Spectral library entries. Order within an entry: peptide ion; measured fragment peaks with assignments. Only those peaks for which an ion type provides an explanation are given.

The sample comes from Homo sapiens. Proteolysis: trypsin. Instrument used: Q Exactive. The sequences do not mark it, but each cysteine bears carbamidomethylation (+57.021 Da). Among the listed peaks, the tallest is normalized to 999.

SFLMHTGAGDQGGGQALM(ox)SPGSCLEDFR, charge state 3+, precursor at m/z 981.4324
155.081  44 int. PG, 175.119  39 y1
207.113  34 a2, 235.108  29 b2
322.187  211 y2, 437.219  47 y3
566.253  67 y4, 584.252  39 y10++
616.291  65 b5, 679.330  71 y5
717.333  80 b6, 740.820  28 y13-H2O++
741.329  29 y13-NH3++, 758.334  192 b16++
774.361  42 b7, 839.378  120 y6
845.395  99 b8, 983.422  143 y8
1017.446  87 b10, 1080.478  999 y9
1145.499  61 b11, 1167.505  523 y10
1202.545  48 b12, 1250.549  95 y11-CH4SO
1314.548  363 y11, 1427.616  56 b15-NH3
1427.634  116 y12, 1444.625  207 b15
1497.655  151 b16-H2O, 1515.669  109 b16
1610.737  38 b17-H2O, 1628.744  60 b17
Assignment confidence: secure